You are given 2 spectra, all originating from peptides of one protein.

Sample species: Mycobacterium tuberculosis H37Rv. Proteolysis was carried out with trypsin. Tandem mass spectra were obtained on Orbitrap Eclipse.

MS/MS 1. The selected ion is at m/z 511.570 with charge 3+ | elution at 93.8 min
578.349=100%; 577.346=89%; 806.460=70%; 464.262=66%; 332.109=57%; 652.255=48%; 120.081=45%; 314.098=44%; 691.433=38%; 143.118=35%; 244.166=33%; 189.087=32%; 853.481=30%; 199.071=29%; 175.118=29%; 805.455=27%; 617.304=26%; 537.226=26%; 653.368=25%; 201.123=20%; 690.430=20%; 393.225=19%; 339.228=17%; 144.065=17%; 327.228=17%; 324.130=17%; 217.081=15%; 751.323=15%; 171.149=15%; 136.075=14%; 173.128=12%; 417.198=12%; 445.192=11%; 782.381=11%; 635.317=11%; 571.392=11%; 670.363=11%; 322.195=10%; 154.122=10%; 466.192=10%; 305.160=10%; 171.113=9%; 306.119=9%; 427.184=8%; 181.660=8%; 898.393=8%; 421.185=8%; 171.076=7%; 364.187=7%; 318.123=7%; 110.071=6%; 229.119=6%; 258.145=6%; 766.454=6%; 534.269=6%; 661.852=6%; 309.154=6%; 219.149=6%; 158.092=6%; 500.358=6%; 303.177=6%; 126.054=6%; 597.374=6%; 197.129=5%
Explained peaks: 652.26 [y5+] | 120.08 [immonium F] | 175.12 [y1+] | 617.30 [b6-H2O+] | 537.23 [y4+] | 324.13 [b3+] | 751.32 [y6+] | 782.38 [b7+] | 635.32 [b6+] | 466.19 [y3+] | 306.12 [b3-H2O+] | 898.39 [y7+] | 421.19 [b4+] | 318.12 [y2-NH3+] | 110.07 [immonium H] | 534.27 [b5+] | 309.15 [b6-H2O++] | 158.09 [y1-NH3+]
Best hit: HADPLTFVDAMC[Carbamidomethyl]R
ID confidence: confident
Further peaks fit a co-eluting peptide: GLSLYFVPK, charge 2, m/z 512.30; its peaks: 171.11 [b2+] | 244.17 [y2+] | 258.15 [b3+] | 653.37 [y5+] | 766.45 [y6+] | 853.48 [y7+]

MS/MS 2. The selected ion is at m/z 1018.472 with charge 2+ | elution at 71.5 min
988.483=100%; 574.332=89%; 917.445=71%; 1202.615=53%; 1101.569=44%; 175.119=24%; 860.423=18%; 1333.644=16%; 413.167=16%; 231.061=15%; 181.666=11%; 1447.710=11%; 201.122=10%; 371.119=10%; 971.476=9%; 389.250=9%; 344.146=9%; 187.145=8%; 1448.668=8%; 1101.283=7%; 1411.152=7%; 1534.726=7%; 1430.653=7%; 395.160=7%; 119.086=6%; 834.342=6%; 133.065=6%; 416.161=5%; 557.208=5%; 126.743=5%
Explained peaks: 988.48 [y11+] | 574.33 [y6+] | 917.45 [y10+] | 1202.62 [y13+] | 1101.57 [y12+] | 175.12 [y1+] | 860.42 [y9+] | 1333.64 [y14+] | 413.17 [b4-H2O+] | 231.06 [b2+] | 1447.71 [y15+] | 201.12 [internal LS] | 389.25 [y3+] | 344.15 [b3+] | 1534.73 [y16+] | 1430.65 [y15-NH3+] | 834.34 [b8+]
Best hit: DDLSASNMTIAGGNDGGATLR
ID confidence: confident

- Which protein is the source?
  p-hydroxybenzoic acid--AMP ligase FadD22 (fadD22, P9WQ61).

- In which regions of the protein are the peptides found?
  HADPLTFVDAMCR (167-179), DDLSASNMTIAGGNDGGATLR (512-532).

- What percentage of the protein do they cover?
  Of 705 residues, they cover 34 (5%).